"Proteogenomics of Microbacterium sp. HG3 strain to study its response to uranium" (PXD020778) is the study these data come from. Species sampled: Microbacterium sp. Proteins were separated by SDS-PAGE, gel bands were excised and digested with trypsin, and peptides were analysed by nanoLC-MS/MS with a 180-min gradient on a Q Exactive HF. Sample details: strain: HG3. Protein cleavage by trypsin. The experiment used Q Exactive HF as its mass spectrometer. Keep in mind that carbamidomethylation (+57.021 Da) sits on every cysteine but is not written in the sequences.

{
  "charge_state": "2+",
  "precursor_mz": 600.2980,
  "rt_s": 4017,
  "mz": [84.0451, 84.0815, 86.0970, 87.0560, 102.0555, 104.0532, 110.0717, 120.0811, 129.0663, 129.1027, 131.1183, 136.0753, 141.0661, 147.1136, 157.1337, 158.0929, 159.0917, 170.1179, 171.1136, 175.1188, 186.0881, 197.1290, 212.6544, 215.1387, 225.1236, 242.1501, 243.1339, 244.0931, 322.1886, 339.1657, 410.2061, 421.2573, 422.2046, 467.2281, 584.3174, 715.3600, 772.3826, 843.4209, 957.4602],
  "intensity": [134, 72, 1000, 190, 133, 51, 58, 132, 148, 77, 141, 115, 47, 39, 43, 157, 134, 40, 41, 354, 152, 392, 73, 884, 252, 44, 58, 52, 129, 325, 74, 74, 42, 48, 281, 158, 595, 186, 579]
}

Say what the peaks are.
y1 = 175.1188, y2 = 322.1886, y3 = 421.2573, y4 = 584.3174, y5 = 715.3600, y6 = 772.3826, y7 = 843.4209, y8 = 957.4602, b2 = 243.1339, y1-NH3 = 158.0929, b2-H2O = 225.1236, b3-H2O = 339.1657, b4-H2O = 410.2061, b5-H2O = 467.2281, a1 = 102.0555, a2 = 215.1387, internal AG = 129.0663, internal NA = 186.0881, imm(E-H2O) = 84.0451, imm(L/I) = 86.0970, imm(N) = 87.0560, imm(M) = 104.0532, imm(F) = 120.0811, imm(Y) = 136.0753

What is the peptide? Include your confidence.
{"EINAGMYVFR": "near certain"}

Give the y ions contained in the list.
y1, y2, y3, y4, y5, y6, y7 and y8.

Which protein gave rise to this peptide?
Bifunctional protein GlmU (glmU, A0AAD3ZY69, Microbacterium maritypicum), residues 174 to 183.

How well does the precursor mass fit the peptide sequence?
The calculated m/z equals 600.2975; accordingly, the error equals +0.8 ppm.

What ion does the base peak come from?
Ion imm(L/I) is the peak at m/z 86.0970: the immonium ion of leucine or isoleucine.